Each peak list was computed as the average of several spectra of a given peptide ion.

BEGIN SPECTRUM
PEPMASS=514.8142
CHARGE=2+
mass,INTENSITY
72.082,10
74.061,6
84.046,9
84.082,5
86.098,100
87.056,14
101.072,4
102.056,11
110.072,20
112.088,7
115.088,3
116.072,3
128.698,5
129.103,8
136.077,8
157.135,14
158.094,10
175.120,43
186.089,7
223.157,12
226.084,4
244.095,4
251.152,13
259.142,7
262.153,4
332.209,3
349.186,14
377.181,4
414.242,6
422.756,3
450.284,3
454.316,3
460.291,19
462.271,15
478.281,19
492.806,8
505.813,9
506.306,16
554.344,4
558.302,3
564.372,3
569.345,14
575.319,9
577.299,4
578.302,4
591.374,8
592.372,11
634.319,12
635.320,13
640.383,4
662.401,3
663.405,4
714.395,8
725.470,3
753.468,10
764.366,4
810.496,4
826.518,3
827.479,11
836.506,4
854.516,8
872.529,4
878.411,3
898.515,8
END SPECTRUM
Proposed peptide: LAIRDALTR (very high, 99%)
Formula: C44H81N15O13
Calculated monoisotopic mass: 1027.6138 Da
Explained intensity: 52%
Protein match: tRNA sulfurtransferase (thiI, P77718)
Residues: 61-69
Interpreted peaks:
mz,ion
86.098,immonium L/I
175.120,y1
460.291,y4
506.306,precursor-17(2+)
569.345,b5
157.135,a2
827.479,y7-17
753.468,b7
158.094,y1-17
575.319,y5
505.813,precursor-18(2+)
714.395,y6-17
898.515,y8-17
854.516,b8
259.142,y2-17
112.088,immonium R-17
414.242,y7-17(2+)
74.061,immonium T
640.383,b6
836.506,b8-18
454.316,b4
725.470,a7
826.518,a8
422.756,y7(2+)

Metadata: Origin (species): Escherichia coli. MS/MS fragmentation: HCD.